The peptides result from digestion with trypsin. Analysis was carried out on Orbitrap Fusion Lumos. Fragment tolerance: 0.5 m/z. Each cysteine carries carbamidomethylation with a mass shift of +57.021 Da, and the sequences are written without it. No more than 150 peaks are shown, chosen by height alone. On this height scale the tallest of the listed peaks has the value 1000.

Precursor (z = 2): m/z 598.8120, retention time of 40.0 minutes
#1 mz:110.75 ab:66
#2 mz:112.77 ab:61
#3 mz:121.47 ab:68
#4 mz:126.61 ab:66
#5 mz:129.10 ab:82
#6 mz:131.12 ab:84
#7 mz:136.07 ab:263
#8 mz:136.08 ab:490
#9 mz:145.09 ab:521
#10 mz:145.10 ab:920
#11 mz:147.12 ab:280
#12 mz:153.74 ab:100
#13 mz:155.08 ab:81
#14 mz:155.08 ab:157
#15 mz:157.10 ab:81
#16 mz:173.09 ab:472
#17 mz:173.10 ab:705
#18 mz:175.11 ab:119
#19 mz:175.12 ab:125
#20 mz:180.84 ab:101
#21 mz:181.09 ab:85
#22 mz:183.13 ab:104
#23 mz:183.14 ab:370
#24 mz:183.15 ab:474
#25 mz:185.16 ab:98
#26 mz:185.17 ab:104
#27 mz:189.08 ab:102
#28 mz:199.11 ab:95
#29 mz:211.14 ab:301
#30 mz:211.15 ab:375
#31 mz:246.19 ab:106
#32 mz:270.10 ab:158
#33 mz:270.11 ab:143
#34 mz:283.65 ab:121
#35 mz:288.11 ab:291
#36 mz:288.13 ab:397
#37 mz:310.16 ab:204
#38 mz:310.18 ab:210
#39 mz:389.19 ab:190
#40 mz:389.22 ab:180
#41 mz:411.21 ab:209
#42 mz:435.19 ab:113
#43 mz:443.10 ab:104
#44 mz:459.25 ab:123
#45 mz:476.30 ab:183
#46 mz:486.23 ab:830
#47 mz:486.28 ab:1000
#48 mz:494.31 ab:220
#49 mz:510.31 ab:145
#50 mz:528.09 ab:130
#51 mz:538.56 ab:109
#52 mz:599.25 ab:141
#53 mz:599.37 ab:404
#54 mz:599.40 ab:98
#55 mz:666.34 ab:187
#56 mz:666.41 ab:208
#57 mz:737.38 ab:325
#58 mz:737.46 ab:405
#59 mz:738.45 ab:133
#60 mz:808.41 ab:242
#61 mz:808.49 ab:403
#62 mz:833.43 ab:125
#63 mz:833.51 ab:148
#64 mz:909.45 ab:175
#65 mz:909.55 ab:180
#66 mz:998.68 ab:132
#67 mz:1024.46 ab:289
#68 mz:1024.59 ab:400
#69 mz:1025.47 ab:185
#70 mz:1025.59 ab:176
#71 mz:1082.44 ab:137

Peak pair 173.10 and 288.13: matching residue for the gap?
The gap amounts to 115.03; the matching residue is aspartate (D) at residue mass 115.03.

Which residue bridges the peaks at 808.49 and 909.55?
The gap comes to 101.06. The residue that fits is threonine (T), residue mass 101.05.

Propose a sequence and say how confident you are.
TADTAAGVVTYK
Match confidence: 0.99
Lower-ranked matches: none

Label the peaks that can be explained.
145.10 a2 | 173.10 b2 | 136.08 imm Y | 737.46 y7 | 808.49 y8 | 1024.59 y10 | 288.13 b3 | 147.12 y1 | 310.18 y2 | 411.21 y3 | 666.41 y6 | 389.19 b4 | 1025.47 y10 iso1 | 909.55 y9 | 270.10 b3-H2O | 155.08 b2-H2O | 510.31 y4 | 738.45 y7 iso1 | 129.10 y1-H2O